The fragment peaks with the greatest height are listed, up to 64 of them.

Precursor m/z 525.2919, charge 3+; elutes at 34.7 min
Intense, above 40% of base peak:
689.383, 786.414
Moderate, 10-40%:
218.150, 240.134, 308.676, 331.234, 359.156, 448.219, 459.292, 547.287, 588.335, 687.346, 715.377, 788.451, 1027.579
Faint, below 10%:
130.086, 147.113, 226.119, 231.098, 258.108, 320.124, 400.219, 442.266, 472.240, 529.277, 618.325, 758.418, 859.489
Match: DIAVLLYAHVNFAK, probability 0.90
Modifications: none
Intensity explained: 39%
Cleavages seen: 6 of 13
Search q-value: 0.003
Source protein: KN motif and ankyrin repeat domain-containing protein 1 (KANK1, Q14678)
Position in protein: 1315-1328
What each peak is: y1+ at 147.113; y2+ at 218.150; y4++ at 240.134; y6+ at 715.377; y7+ at 786.414; y10++ at 588.335; b7+ at 788.451; b8+ at 859.489; y1-NH3+ at 130.086

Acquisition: The biological material was derived from Homo sapiens. Conditions of this sample: material: dental calculus (ancient). Protein cleavage by trypsin. Spectra from Q Exactive HF.